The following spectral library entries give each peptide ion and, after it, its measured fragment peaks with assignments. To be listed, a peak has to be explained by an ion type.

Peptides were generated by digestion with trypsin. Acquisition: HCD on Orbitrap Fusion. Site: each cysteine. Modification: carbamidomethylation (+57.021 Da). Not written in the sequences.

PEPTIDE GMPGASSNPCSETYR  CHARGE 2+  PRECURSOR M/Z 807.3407
136.07 -> 0.132 [immonium Y]
161.07 -> 0.097 [a2+]
175.12 -> 0.259 [y1+]
189.07 -> 0.063 [b2+]
216.10 -> 0.051 [int GAS]
226.12 -> 0.449 [int PGA]
313.15 -> 0.197 [int PGAS]
338.18 -> 0.161 [y2+]
400.18 -> 0.093 [int PGASS]
414.18 -> 0.045 [b5+]
439.23 -> 0.147 [y3+]
514.22 -> 0.172 [int PGASSN]
655.30 -> 0.116 [y5+]
713.30 -> 0.259 [y13++]
815.33 -> 0.069 [y6+]
912.38 -> 1.000 [y7+]
1026.42 -> 0.182 [y8+]
1113.45 -> 0.201 [y9+]
1200.49 -> 0.309 [y10+]
1271.52 -> 0.071 [y11+]
1328.54 -> 0.116 [y12+]
1425.60 -> 0.110 [y13+]
Estimated probability: 0.99

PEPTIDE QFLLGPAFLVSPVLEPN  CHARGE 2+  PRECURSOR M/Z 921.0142
169.13 -> 0.025 [int PV-CO]
197.13 -> 0.044 [int PV]
199.18 -> 0.051 [int LL-CO]
213.09 -> 0.109 [y2-NH3+]
226.12 -> 0.014 [int GPA]
227.18 -> 0.057 [int LL]
230.11 -> 1.000 [y2+]
243.13 -> 0.038 [int LE]
248.14 -> 0.021 [a2+]
261.16 -> 0.016 [int FL]
276.13 -> 0.024 [b2+]
284.16 -> 0.027 [int VSP]
310.21 -> 0.028 [int PVL]
341.15 -> 0.024 [y3-H2O+]
359.16 -> 0.024 [y3+]
372.19 -> 0.024 [b3-NH3+]
389.22 -> 0.044 [b3+]
397.24 -> 0.037 [int LVSP]
429.25 -> 0.027 [int PAFL]
439.26 -> 0.048 [int PVLE]
528.32 -> 0.023 [int PAFLV]
542.30 -> 0.016 [b5-NH3+]
615.35 -> 0.015 [int PAFLVS]
668.36 -> 0.025 [y6+]
710.39 -> 0.024 [b7-NH3+]
727.41 -> 0.022 [b7+]
755.39 -> 0.018 [y7+]
857.46 -> 0.035 [b8-NH3+]
874.48 -> 0.045 [b8+]
987.56 -> 0.037 [b9+]
1086.63 -> 0.031 [b10+]
1155.66 -> 0.015 [b11-H2O+]
1156.65 -> 0.019 [b11-H2O+ 13C]
1173.66 -> 0.021 [b11+]
1174.67 -> 0.021 [b11+ 13C]
Estimated probability: 0.99

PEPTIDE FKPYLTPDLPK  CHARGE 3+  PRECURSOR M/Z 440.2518
120.08 -> 0.904 [immonium F]
129.10 -> 0.787 [y1-H2O+]
130.09 -> 0.138 [y1-NH3+]
136.07 -> 0.557 [immonium Y]
147.11 -> 0.359 [y1+]
226.15 -> 0.198 [y2-H2O+]
244.16 -> 1.000 [y2+]
276.17 -> 0.107 [b2+]
285.17 -> 0.104 [y5++]
326.17 -> 0.202 [int PDL]
357.25 -> 0.214 [y3+]
374.20 -> 0.187 [int PYL]
472.27 -> 0.129 [y4+]
502.30 -> 0.063 [int KPYL]
569.33 -> 0.539 [y5+]
631.36 -> 0.059 [b5-H2O+]
670.37 -> 0.069 [y6+]
732.41 -> 0.065 [b6-H2O+]
Estimated probability: 0.99

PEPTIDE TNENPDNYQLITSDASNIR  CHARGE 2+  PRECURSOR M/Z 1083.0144
175.12 -> 0.121 [y1+]
199.07 -> 0.048 [b2-NH3+]
213.09 -> 0.044 [int PD]
216.10 -> 0.300 [b2+]
226.08 -> 0.043 [int NE-H2O]
244.09 -> 0.105 [int NE]
288.20 -> 0.070 [y2+]
327.13 -> 0.185 [b3-H2O+]
328.11 -> 0.064 [b3-NH3+]
345.14 -> 0.195 [b3+]
358.13 -> 0.042 [int NEN]
402.24 -> 0.047 [y3+]
431.19 -> 0.036 [a4+]
441.17 -> 0.061 [b4-H2O+]
442.15 -> 0.085 [b4-NH3+]
459.18 -> 0.136 [b4+]
489.27 -> 0.114 [y4+]
490.19 -> 0.065 [int PDNY]
560.31 -> 0.317 [y5+]
618.25 -> 0.090 [int PDNYQ]
654.23 -> 0.039 [b6-NH3+]
675.34 -> 0.143 [y6+]
731.33 -> 0.080 [int PDNYQL]
762.37 -> 0.281 [y7+]
768.28 -> 0.083 [b7-NH3+]
785.30 -> 0.034 [b7+]
845.41 -> 0.080 [y8-H2O+]
846.40 -> 0.033 [y8-NH3+]
853.92 -> 0.070 [y15++]
863.42 -> 1.000 [y8+]
931.34 -> 0.101 [b8-NH3+]
948.36 -> 0.064 [b8+]
976.50 -> 0.633 [y9+]
1059.40 -> 0.056 [b9-NH3+]
1076.42 -> 0.035 [b9+]
1089.58 -> 0.536 [y10+]
1172.48 -> 0.058 [b10-NH3+]
1189.51 -> 0.037 [b10+]
1199.63 -> 0.038 [y11-H2O+]
1200.62 -> 0.108 [y11-NH3+]
1217.64 -> 0.458 [y11+]
1285.57 -> 0.038 [b11-NH3+]
1380.70 -> 0.307 [y12+]
1494.74 -> 0.181 [y13+]
1609.77 -> 0.079 [y14+]
1689.80 -> 0.044 [y15-NH3+]
1706.82 -> 0.559 [y15+]
1820.87 -> 0.049 [y16+]
Estimated probability: 0.99